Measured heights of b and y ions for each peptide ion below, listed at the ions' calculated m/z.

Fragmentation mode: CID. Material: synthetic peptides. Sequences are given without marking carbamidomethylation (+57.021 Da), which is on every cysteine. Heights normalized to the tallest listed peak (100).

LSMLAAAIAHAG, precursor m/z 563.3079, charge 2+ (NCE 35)
- 201.123[3%] <b2>
- 284.135[27%] <y3>
- 332.164[15%] <b3>
- 341.188[2%] <y8^2>
- 355.172[39%] <y4>
- 397.730[2%] <y9^2>
- 445.248[24%] <b4>
- 463.250[18%] <y10^2>
- 468.257[89%] <y5>
- 490.273[90%] <b10^2>
- 506.766[9%] <y11^2>
- 516.285[51%] <b5>
- 525.792[100%] <b11^2>
- 539.294[61%] <y6>
- 587.322[22%] <b6>
- 610.331[80%] <y7>
- 658.359[40%] <b7>
- 681.368[74%] <y8>
- 771.443[31%] <b8>
- 794.452[26%] <y9>
- 842.480[28%] <b9>
- 925.492[18%] <y10>
- 979.539[29%] <b10>
- 1012.524[4%] <y11>

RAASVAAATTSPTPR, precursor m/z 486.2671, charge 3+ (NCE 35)
- 235.640[5%] <y4^2>
- 272.172[8%] <y2>
- 279.156[5%] <y5^2>
- 314.182[11%] <b7^2>
- 329.680[4%] <y6^2>
- 349.701[30%] <b8^2>
- 373.219[4%] <y3>
- 380.203[7%] <y7^2>
- 386.215[5%] <b4>
- 400.225[52%] <b9^2>
- 415.722[3%] <y8^2>
- 450.749[23%] <b10^2>
- 470.272[100%] <y4>
- 485.283[4%] <b5>
- 486.759[1%] <y10^2>
- 494.265[18%] <b11^2>
- 542.791[1%] <b12^2>
- 556.320[34%] <b6>
- 557.304[75%] <y5>
- 593.315[8%] <b13^2>
- 615.328[3%] <y13^2>
- 627.357[26%] <b7>
- 641.841[1%] <b14^2>
- 658.352[26%] <y6>
- 698.394[15%] <b8>
- 759.400[15%] <y7>
- 799.442[10%] <b9>
- 987.522[1%] <b11>

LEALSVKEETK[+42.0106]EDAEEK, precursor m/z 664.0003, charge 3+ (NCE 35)
- 243.134[12%] <b2>
- 276.155[1%] <y2>
- 314.171[7%] <b3>
- 405.198[1%] <y3>
- 427.255[4%] <b4>
- 445.709[2%] <y7^2>
- 476.235[3%] <y4>
- 496.233[3%] <y8^2>
- 500.271[2%] <b9^2>
- 514.287[2%] <b5>
- 550.795[3%] <b10^2>
- 591.262[4%] <y5>
- 613.356[2%] <b6>
- 625.275[6%] <y10^2>
- 635.848[7%] <b11^2>
- 689.323[5%] <y11^2>
- 700.369[2%] <b12^2>
- 720.305[6%] <y6>
- 738.857[10%] <y12^2>
- 757.883[2%] <b13^2>
- 782.373[37%] <y13^2>
- 793.401[1%] <b14^2>
- 838.915[20%] <y14^2>
- 857.923[2%] <b15^2>
- 870.493[2%] <b8>
- 874.433[100%] <y15^2>
- 890.410[6%] <y7>
- 922.444[2%] <b16^2>
- 938.955[6%] <y16^2>
- 991.458[1%] <y8>
- 999.536[1%] <b9>
- 1100.583[1%] <b10>

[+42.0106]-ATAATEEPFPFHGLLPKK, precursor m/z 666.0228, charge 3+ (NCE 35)
- 215.103[2%] <b2>
- 286.140[13%] <b3>
- 357.177[11%] <b4>
- 372.261[2%] <y3>
- 396.758[2%] <y7^2>
- 458.225[6%] <b5>
- 485.345[2%] <y4>
- 518.819[5%] <y9^2>
- 587.267[1%] <b6>
- 592.353[2%] <y10^2>
- 598.429[5%] <y5>
- 640.879[32%] <y11^2>
- 655.450[4%] <y6>
- 705.401[16%] <y12^2>
- 716.310[3%] <b7>
- 769.922[32%] <y13^2>
- 813.362[1%] <b8>
- 820.446[100%] <y14^2>
- 855.964[77%] <y15^2>
- 891.483[16%] <y16^2>
- 942.007[4%] <y17^2>

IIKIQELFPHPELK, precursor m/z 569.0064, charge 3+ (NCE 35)
- 227.175[12%] <b2>
- 243.650[10%] <y4^2>
- 260.197[17%] <y2>
- 312.179[7%] <y5^2>
- 355.270[5%] <b3>
- 360.706[20%] <y6^2>
- 419.773[5%] <b7^2>
- 434.240[17%] <y7^2>
- 468.354[10%] <b4>
- 486.292[22%] <y4>
- 490.782[7%] <y8^2>
- 541.834[24%] <b9^2>
- 555.303[17%] <y9^2>
- 610.364[22%] <b10^2>
- 619.332[5%] <y10^2>
- 623.351[7%] <y5>
- 658.890[5%] <b11^2>
- 675.874[27%] <y11^2>
- 720.404[54%] <y6>
- 723.411[71%] <b12^2>
- 725.456[12%] <b6>
- 739.922[100%] <y12^2>
- 779.953[7%] <b13^2>
- 796.464[7%] <y13^2>
- 838.540[15%] <b7>
- 867.472[10%] <y7>
- 980.556[2%] <y8>
- 985.608[7%] <b8>
- 1109.599[2%] <y9>

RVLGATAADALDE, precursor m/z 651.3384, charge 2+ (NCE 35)
- 256.177[3%] <b2>
- 263.087[39%] <y2>
- 369.261[15%] <b3>
- 370.724[4%] <b8^2>
- 376.171[15%] <y3>
- 426.282[3%] <b4>
- 428.238[16%] <b9^2>
- 447.209[12%] <y4>
- 463.756[53%] <b10^2>
- 497.319[24%] <b5>
- 520.298[49%] <b11^2>
- 562.235[24%] <y5>
- 577.812[98%] <b12^2>
- 598.367[24%] <b6>
- 633.273[58%] <y6>
- 669.404[28%] <b7>
- 704.310[12%] <y7>
- 740.441[44%] <b8>
- 805.357[16%] <y8>
- 855.468[32%] <b9>
- 876.395[3%] <y9>
- 926.505[67%] <b10>
- 933.416[9%] <y10>
- 1039.589[100%] <b11>
- 1046.500[6%] <y11>
- 1154.616[14%] <b12>